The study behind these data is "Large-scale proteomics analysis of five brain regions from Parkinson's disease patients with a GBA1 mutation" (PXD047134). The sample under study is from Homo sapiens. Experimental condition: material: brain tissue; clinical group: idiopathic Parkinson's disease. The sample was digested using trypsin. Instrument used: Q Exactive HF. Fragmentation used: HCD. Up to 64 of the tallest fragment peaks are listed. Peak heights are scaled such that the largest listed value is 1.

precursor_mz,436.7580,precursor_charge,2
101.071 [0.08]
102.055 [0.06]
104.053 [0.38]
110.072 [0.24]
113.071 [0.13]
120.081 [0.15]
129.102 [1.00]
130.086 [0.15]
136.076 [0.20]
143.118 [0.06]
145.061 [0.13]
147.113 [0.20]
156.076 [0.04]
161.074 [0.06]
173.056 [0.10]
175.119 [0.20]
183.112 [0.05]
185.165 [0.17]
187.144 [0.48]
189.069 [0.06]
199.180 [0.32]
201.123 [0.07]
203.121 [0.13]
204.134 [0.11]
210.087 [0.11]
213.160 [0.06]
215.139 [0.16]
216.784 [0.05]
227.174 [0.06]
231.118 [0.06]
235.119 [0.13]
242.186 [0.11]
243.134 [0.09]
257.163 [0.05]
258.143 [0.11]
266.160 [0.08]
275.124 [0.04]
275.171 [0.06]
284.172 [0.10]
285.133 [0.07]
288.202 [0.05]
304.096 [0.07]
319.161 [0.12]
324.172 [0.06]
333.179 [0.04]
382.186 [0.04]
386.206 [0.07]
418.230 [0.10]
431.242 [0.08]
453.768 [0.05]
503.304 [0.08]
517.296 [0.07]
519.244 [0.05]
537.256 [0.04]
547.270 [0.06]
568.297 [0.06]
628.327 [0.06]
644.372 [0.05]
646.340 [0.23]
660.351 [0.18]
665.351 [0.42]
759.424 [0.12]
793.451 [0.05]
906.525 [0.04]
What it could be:
#1 IIELEQK: more likely than not, 80%
#2 other: less likely, 20%
Measured neutral mass: 871.501 Da
Matched peaks: 147.113 is y1; 275.171 is y2; 517.296 is y4; 646.340 is y5; 759.424 is y6; 227.174 is b2; 129.102 is y1-H2O; 130.086 is y1-NH3; 258.143 is y2-NH3; 386.206 is y3-H2O; 628.327 is y5-H2O; 199.180 is a2; 101.071 is imm Q; 102.055 is imm E